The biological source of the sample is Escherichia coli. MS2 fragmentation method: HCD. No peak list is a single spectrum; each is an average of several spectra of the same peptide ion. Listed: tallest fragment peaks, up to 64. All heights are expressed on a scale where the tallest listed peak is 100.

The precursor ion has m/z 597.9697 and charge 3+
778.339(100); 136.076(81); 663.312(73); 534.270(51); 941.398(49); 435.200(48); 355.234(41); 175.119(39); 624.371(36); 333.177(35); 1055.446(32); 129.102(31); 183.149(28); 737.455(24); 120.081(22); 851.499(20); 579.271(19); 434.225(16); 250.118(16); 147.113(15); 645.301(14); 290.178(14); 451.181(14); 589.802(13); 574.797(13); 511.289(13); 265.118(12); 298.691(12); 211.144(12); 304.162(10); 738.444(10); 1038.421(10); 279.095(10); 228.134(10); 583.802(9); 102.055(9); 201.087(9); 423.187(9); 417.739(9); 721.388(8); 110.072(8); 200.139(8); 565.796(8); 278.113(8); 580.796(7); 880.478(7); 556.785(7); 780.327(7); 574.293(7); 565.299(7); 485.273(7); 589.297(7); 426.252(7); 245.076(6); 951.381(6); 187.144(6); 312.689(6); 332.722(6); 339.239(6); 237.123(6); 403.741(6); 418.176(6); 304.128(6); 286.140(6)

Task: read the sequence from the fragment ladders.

Neutral mass 1790.887 Da (precursor m/z 597.9697, 3+).

y ladder as read from the C-terminus, with water plus a proton (19.018) as the base:
y1 175.119: +156.101 = R
y2 304.162: +129.043 = E
y3 435.200: +131.038 = M
y4 534.270: +99.070 = V
y5 663.312: +129.042 = E
y6 778.339: +115.027 = D
y7 941.398: +163.059 = Y
y8 1055.446: +114.048 = N
Gap from the last y ion to MH+: 736.45 = an unread stretch

From the N-terminus, the b series, with one proton (1.007) as its origin:
b2 211.144: +210.137 = maybe L/I + P; order not shown
b3 339.239: +128.095 = K
b5 511.289: +172.050 = maybe D + G; order not shown
b6 624.371: +113.082 = L/I
b7 737.455: +113.084 = L/I
b8 851.499: +114.044 = N

That gives [210.137 Da]K[172.050 Da]LLNYDEVMER; these steps do not settle the rest. L = Leu or Ile.

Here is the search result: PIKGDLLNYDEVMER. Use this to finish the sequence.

The gap of 210.137 is PI, calculated 210.137.
The gap of 172.050 is GD, calculated 172.048.
Its calculated mass is 1790.887 Da, and the precursor gives 1790.887.

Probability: 0.99
Interpreted peaks: 175.119: y1; 304.162: y2; 435.200: y3; 534.270: y4; 663.312: y5; 778.339: y6; 941.398: y7; 1055.446: y8; 211.144: b2; 339.239: b3; 511.289: b5; 624.371: b6; 312.689: b6²⁺; 737.455: b7; 851.499: b8; 426.252: b8²⁺; 565.299: b10²⁺; 418.176: y3-NH3; 645.301: y5-H2O; 1038.421: y8-NH3; 417.739: b8-NH3²⁺; 556.785: b10-NH3²⁺; 183.149: a2; 200.139: LN-CO internal; 228.134: LN internal; 245.076: DE internal; 250.118: NY-CO internal; 278.113: NY internal; 279.095: YD internal; 286.140: GDL internal; 102.055: Imm-E; 136.076: Imm-Y; 565.796: b10²⁺ isotope